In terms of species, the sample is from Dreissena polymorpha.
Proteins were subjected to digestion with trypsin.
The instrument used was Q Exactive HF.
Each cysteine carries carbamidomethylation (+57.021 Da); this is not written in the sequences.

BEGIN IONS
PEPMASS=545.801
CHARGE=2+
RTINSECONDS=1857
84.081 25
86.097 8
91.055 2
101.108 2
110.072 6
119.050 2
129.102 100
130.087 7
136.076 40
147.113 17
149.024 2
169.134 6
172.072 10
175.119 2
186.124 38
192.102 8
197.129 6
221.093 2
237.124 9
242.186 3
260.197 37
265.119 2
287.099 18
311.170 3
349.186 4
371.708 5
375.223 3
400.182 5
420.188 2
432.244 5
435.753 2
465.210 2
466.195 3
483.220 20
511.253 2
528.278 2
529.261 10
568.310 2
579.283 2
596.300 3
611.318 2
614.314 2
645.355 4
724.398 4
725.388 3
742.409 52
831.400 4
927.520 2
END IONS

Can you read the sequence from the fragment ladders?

Precursor m/z = 545.801, charge = 2+, neutral mass = 1089.587 Da.

y ladder (C-terminus first), start = water + proton (19.018):
y1 147.113: +128.095 = K
y2 260.197: +113.084 = L/I
y3 375.223: +115.026 = D
y4 432.244: +57.021 = G
y6 645.355: +213.111 = a mass that would fit G + R, or N + V
y7 742.409: +97.054 = P
y9 927.520: +185.111 = a mass that would fit G + K
How far from the last y ion to MH+? 163.07 = Y

b ladder, read from the N-terminal end, beginning with a proton (1.007):
b2 221.093: +220.086 = a mass that would fit G + Y
b3 349.186: +128.093 = K
b(n) 831.400: +482.214 = residues left unassigned
Remainder from the last b ion to MH+ minus water: 241.18 = a mass that would fit K + L/I

Between the cleavages of b 221.093 and y 927.520, by the precursor mass: 57.01 = G

Partial sequence: YGKP[213.111]GDLK. Leu and Ile weigh the same, so both are written L.

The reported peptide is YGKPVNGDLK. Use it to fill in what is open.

The gap of 213.111 is VN, calculated 213.111.
Total: 1089.582 Da calculated, 1089.587 Da from the precursor.

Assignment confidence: near certain
Annotated peaks: 147.113 [y1], 260.197 [y2], 375.223 [y3], 432.244 [y4], 645.355 [y6], 742.409 [y7], 371.708 [y7^2], 435.753 [y8^2], 927.520 [y9], 221.093 [b2], 349.186 [b3], 831.400 [b8], 129.102 [y1-H2O], 130.087 [y1-NH3], 242.186 [y2-H2O], 529.261 [y5-NH3], 724.398 [y7-H2O], 725.388 [y7-NH3], 528.278 [b5-NH3], 169.134 [internal-PV-CO], 172.072 [internal-NG], 186.124 [internal-GK], 197.129 [internal-PV], 287.099 [internal-NGD], 311.170 [internal-PVN], 400.182 [internal-NGDL], 483.220 [internal-PVNGD], 596.300 [internal-PVNGDL], 84.081 [Imm-K-NH3], 86.097 [Imm-L/I], 101.108 [Imm-K], 136.076 [Imm-Y]